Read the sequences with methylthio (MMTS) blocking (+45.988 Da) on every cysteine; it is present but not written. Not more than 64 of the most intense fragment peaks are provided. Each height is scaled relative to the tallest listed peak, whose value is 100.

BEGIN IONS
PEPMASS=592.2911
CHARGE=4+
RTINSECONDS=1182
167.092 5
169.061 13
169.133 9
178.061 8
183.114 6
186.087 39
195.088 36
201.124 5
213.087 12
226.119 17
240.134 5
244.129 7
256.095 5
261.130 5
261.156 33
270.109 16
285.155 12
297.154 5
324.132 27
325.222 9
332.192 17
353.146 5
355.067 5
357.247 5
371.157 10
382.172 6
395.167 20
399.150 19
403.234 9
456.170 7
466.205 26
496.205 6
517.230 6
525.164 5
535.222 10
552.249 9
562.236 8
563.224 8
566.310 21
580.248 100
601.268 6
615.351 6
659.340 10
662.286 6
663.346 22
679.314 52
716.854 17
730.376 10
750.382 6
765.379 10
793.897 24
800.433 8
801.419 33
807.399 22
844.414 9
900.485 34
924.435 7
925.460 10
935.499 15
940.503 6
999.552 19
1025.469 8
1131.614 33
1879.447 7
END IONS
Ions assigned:
m/z 261.156: y2 +NK
m/z 332.192: y3 +A
m/z 403.234: y4 +A
m/z 663.346: y6 +PY
m/z 750.382: y7 +S
m/z 807.399: y8 +G
m/z 935.499: y9 +K
m/z 1131.614: y11 +PV
m/z 566.310: y11^2
m/z 659.340: y13^2 +GE
m/z 716.854: y14^2 +D
m/z 765.379: y15^2 +P
m/z 793.897: y16^2 +G
m/z 844.414: y17^2 +T
m/z 195.088: b2 +GH
m/z 324.132: b3 +E
m/z 395.167: b4 +A
m/z 466.205: b5 +A
m/z 580.248: b6 +N
m/z 679.314: b7 +V
m/z 244.129: y2-17
m/z 562.236: b6-18
m/z 563.224: b6-17
m/z 662.286: b7-17
m/z 382.172: b8-17^2
m/z 167.092: a2
m/z 552.249: a6
m/z 183.114: int VT-18
m/z 201.124: int VT
m/z 213.087: int PD
m/z 270.109: int GPD
m/z 325.222: int PVK
m/z 371.157: int TGPD
m/z 399.150: int PDGE
m/z 496.205: int PDGEP
Possible identities: {"GHEAANVTGPDGEPVKGSPYAANK": 0.99}
Modifications: none
Molecular formula: C101H156N30O36
Theoretical neutral mass: 2365.1299 Da
Share of listed intensity explained: 67%
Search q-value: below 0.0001
Order not fixed by the main ion series: G1-H2, G12-E13, P14-V15, P19-Y20, N23-K24
Further peaks fit a co-eluting peptide: GQVVADSGNPIK, 2+, precursor 592.82. Ions: b2 186.087, b3 285.155, y3 357.247, y7 730.376, y10 999.552

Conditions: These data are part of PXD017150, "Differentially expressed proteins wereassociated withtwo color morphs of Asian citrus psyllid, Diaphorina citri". Sample: Diaphorina citri. The study compares protein profiles of blue and non-blue (gray and yellow) color morphs of the Asian citrus psyllid, which differ in flight capacity and in how efficiently they transmit the Huanglongbing-associated bacterium. It also asks how infection with that bacterium changes the abundance of immunity-related proteins in each morph. Enzymatic digestion was performed using trypsin. Run on Q Exactive.